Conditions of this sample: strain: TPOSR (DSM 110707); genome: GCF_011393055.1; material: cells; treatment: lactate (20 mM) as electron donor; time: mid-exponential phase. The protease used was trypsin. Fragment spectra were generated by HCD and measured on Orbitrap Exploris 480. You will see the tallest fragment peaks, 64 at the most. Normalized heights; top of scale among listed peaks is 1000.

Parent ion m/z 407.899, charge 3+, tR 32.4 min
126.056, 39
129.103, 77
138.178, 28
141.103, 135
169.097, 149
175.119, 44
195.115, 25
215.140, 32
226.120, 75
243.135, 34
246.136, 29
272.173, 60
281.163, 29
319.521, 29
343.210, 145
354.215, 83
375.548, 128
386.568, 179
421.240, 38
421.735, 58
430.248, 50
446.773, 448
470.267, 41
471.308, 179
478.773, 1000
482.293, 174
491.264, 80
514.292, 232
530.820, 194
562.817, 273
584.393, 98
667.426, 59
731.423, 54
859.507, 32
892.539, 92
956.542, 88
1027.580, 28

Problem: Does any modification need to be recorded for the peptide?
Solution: Yes. Reportable: oxidation on M6.

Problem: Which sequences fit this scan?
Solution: PPAPQM[+15.9949]IKAPR
Estimated confidence: 99%

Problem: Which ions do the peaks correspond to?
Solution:
* 141.103 = int(PA-CO)
* 169.097 = int(PA)
* 175.119 = y1
* 195.115 = b2
* 226.120 = int(PQ)
* 272.173 = y2
* 343.210 = y3
* 375.548 = y10(3+)
* 386.568 = precursor-CH4SO(3+)
* 421.735 = y7-NH3(2+)
* 430.248 = y7(2+)
* 446.773 = y8-CH4SO(2+)
* 470.267 = y8-NH3(2+)
* 471.308 = y4
* 478.773 = y8(2+)
* 482.293 = y9-CH4SO(2+)
* 491.264 = b5
* 514.292 = y9(2+)
* 530.820 = y10-CH4SO(2+)
* 562.817 = y10(2+)
* 584.393 = y5
* 667.426 = y6-CH4SO
* 731.423 = y6
* 892.539 = y8-CH4SO
* 956.542 = y8
* 1027.580 = y9